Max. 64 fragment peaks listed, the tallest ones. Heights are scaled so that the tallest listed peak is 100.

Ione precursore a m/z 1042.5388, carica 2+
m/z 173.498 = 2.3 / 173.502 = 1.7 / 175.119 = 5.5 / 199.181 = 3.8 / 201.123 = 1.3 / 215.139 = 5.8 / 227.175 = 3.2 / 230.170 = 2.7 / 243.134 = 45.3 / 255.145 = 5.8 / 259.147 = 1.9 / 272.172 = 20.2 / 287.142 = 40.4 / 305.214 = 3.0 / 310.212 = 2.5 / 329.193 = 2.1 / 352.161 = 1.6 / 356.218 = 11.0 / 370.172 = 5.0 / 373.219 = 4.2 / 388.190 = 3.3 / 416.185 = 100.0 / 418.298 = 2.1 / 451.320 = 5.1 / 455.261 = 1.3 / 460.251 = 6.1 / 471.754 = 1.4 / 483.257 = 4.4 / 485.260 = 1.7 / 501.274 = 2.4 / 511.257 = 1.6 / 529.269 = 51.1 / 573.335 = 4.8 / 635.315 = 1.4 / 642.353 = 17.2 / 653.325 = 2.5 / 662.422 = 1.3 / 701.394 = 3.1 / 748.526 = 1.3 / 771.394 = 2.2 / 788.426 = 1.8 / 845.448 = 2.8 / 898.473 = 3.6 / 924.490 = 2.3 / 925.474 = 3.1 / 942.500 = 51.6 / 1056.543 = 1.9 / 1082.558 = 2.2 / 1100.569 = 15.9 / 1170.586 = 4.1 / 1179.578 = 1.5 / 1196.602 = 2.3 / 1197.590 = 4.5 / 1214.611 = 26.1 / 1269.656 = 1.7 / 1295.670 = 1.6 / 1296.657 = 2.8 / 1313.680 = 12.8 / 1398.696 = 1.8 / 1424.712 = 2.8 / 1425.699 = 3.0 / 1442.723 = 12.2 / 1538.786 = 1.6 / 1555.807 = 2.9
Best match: [Acetyl]-MLELIEVNGTPGSQLSTPR (prob. 0.99)
Precursor mass error: +0.5 ppm
Cleavages seen: 16 of 18
Protein: Serine/threonine-protein kinase DCLK1 (Dclk1, O08875)
Organism: Rattus norvegicus
Identified fragments:
- y1, 175.12
- y2, 272.17
- y3, 373.22
- y4, 460.25
- y5, 573.34
- y6, 701.39
- y7, 788.43
- y8, 845.45
- y9, 942.50
- y9 2+, 471.75
- y11, 1100.57
- y12, 1214.61
- y13, 1313.68
- y14, 1442.72
- y15, 1555.81
- b2, 287.14
- b3, 416.19
- b4, 529.27
- b5, 642.35
- b6, 771.39
- b12, 1296.66
- y2-NH3, 255.15
- y9-H2O, 924.49
- y9-NH3, 925.47
- y11-H2O, 1082.56
- y12-H2O, 1196.60
- y12-NH3, 1197.59
- y13-H2O, 1295.67
- y14-H2O, 1424.71
- y14-NH3, 1425.70
- y15-NH3, 1538.79
- b4-H2O, 511.26
- a2, 259.15
- a3, 388.19
- a4, 501.27
- internal LI-CO, 199.18
- internal LS, 201.12
- internal LE-CO, 215.14
- internal LI, 227.18
- internal LE, 243.13
- internal LEL, 356.22
- internal NGTP, 370.17
- internal PGSQL, 483.26
- internal ELIE, 485.26

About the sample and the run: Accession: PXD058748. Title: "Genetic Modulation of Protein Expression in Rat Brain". The origin of the sample is Rattus norvegicus. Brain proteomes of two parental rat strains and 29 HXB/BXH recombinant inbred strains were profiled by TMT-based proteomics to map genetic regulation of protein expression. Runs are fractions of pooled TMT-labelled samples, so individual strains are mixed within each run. The sample: material: whole brain. Enzyme used for proteolysis: trypsin. Instrument and fragmentation method: Orbitrap Fusion, HCD.